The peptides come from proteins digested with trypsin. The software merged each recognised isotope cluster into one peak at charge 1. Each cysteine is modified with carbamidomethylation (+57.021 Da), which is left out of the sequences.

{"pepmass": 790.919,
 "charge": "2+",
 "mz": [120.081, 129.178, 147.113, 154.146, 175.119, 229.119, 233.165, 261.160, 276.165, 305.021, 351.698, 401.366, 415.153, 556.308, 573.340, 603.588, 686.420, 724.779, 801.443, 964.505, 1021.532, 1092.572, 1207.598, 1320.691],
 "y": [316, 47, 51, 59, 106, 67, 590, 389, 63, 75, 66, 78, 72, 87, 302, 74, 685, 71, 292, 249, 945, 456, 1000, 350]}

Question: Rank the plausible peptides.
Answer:
#1 LFIDAGYDLPTVTR [99%]

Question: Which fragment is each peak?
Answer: 175.119 (y(1) +R), 276.165 (y(2) +T), 573.340 (y(5) +PTV), 686.420 (y(6) +L), 801.443 (y(7) +D), 964.505 (y(8) +Y), 1021.532 (y(9) +G), 1092.572 (y(10) +A), 1207.598 (y(11) +D), 1320.691 (y(12) +I), 261.160 (b(2) +LF), 556.308 (y(5)-NH3), 233.165 (a(2)), 229.119 (internal ID), 120.081 (imm. F)